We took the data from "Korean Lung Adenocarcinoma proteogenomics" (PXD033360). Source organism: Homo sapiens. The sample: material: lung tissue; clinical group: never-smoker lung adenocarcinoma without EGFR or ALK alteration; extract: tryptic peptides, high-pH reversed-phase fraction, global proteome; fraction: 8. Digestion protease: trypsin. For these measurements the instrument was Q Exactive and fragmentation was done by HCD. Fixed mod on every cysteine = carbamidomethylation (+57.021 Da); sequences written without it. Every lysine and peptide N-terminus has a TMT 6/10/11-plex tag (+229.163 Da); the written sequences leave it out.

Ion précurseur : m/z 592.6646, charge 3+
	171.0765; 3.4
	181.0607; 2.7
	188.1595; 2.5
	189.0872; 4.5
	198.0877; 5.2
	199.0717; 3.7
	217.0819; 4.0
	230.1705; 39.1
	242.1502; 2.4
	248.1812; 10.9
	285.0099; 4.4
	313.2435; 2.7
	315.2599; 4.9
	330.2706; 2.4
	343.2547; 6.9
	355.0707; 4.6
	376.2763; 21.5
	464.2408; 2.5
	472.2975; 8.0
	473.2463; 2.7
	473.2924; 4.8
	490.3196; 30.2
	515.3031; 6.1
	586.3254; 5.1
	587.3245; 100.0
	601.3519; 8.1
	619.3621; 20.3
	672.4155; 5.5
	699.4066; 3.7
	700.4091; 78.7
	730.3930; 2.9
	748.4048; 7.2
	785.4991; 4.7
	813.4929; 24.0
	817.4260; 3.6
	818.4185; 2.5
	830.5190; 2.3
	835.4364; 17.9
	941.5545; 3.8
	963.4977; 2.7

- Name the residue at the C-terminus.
  Lysine, written K.

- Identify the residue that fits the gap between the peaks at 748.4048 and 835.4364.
  A difference of 87.0316 is observed; it matches serine (S), residue mass 87.0320.

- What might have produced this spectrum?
  IEDLLQSEENK
Confidence: firm, 99%
Other contenders: none

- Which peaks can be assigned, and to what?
  189.0872 int(SE-CO); 199.0717 int(SE-H2O); 217.0819 int(SE); 230.1705 cleaved tag; 242.1502 int(LQ); 315.2599 a1; 343.2547 b1; 376.2763 y1; 472.2975 b2; 473.2463 y6-H2O++; 473.2924 y2-NH3; 490.3196 y2; 586.3254 y8-H2O++; 587.3245 b3; 601.3519 y3-H2O; 619.3621 y3; 672.4155 a4; 700.4091 b4; 730.3930 y4-H2O; 748.4048 y4; 785.4991 a5; 813.4929 b5; 817.4260 y5-H2O; 835.4364 y5; 941.5545 b6; 963.4977 y6

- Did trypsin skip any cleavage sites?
  No, none.

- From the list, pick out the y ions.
  y1, y2, y3, y4, y5 and y6.

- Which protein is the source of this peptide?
  Poly(A)-specific ribonuclease PARN (PARN, O95453), residues 188 to 198.